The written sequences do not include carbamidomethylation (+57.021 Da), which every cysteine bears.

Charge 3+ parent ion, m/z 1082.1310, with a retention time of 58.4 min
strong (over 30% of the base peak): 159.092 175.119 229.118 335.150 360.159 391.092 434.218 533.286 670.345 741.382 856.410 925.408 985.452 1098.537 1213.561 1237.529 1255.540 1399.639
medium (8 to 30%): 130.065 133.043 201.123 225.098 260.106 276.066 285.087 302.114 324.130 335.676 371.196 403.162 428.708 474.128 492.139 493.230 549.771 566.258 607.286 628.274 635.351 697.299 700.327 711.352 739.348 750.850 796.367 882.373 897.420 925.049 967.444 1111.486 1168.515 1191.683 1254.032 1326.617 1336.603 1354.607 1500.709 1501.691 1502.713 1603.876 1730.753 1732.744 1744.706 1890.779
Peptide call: VEMLEHGEWGSVCDDTWDLEDAHVVCR - confident, 99%
Chemical formula: C137H202N38O48S3 | Calculated monoisotopic mass: 3243.3696 Da | Matched intensity: 88% | Cleavages seen: 22 of 26
Labelled peaks:
133.043  immonium C(cam)
159.092  immonium W
175.119  y1
201.123  a2
229.118  b2
260.106  int(VC)
276.066  int(CD)
302.114  int(WD)
324.130  int(EHG)
335.150  y2
335.676  y5 2+
360.159  b3
371.196  y6 2+
391.092  int(CDD)
403.162  int(DTW)
428.708  y7 2+
434.218  y3
492.139  int(CDDT)
493.230  y8 2+
533.286  y4
549.771  y9 2+
607.286  y10 2+
628.274  b11 2+
670.345  y5
700.327  y11 2+
711.352  a6
739.348  b6
741.382  y6
750.850  y12 2+
796.367  b7
856.410  y7
925.408  b8
967.444  y8-H2O
985.452  y8
1098.537  y9
1111.486  b9
1168.515  b10
1213.561  y10
1237.529  b11-H2O
1255.540  b11
1326.617  a12
1336.603  b12-H2O
1354.607  b12
1399.639  y11
1730.753  y14
1744.706  b15
1890.779  y15

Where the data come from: The sample comes from Homo sapiens. The sample: clinical group: histologically normal; time: adult; material: CD4+ T cells; extract: basic reversed-phase peptide fractionation; method: basic reversed-phase fractionation, LTQ Orbitrap Elite; fraction: 01. Proteolytic enzyme: trypsin. For these spectra the fragmentation method was HCD.